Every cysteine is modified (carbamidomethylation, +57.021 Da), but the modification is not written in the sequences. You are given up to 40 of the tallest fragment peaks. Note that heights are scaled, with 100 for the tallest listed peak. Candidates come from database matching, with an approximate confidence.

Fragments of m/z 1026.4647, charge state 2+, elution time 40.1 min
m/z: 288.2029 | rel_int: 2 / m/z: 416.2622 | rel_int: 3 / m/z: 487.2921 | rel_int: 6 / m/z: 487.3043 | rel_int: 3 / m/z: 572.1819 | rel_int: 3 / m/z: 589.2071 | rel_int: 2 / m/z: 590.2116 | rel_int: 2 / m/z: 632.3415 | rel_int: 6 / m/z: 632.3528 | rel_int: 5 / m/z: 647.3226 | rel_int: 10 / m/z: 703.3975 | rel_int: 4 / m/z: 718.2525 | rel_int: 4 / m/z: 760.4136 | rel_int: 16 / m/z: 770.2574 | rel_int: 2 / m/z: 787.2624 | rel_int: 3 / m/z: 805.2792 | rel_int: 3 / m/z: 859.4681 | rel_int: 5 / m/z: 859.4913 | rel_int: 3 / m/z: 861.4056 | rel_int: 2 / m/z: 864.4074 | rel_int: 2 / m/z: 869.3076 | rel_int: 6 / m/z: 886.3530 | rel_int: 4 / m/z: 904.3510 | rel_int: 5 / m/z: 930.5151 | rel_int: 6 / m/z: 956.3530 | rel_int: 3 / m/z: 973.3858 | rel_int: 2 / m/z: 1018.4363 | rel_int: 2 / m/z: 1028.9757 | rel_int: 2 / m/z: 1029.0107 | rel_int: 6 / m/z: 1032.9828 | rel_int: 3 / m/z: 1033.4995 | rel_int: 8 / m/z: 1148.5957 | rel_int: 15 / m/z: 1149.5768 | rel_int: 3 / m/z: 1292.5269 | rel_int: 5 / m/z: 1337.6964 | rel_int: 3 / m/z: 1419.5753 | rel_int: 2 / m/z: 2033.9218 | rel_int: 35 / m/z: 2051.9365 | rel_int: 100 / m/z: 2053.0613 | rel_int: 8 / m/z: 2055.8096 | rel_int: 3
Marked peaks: y2 +LR at 288.20; y4 +GA at 416.26; y5 +A at 487.30; y6 +C at 647.32; y7 +L at 760.41; y8 +V at 859.49; y9 +A at 930.52; y11 +SM at 1148.60; b5 at 589.21; b6 +E at 718.25; b7 +S at 805.28; b8 +V at 904.35; b12 at 1292.53; b5-NH3 at 572.18; b7-H2O at 787.26; b8-H2O at 886.35; b9-H2O at 973.39; precursor at 2051.94
ID: QTDDEESVSMAVLCAGALR (90%)
Mods: only the fixed ones
Molecular formula: C82H138N24O33S2
Monoisotopic mass: 2050.9300 Da
Error: -7.4 ppm
Bonds covered: 11 of 18
Residues the ladder does not order: Q1-E5, S9-M10, G16-A17, L18-R19

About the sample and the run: The sample was obtained from Caulobacter vibrioides NA1000. Experimental condition: strain: NA1000; material: whole cells. For digestion, trypsin was used. The experiment used timsTOF Pro as its mass spectrometer.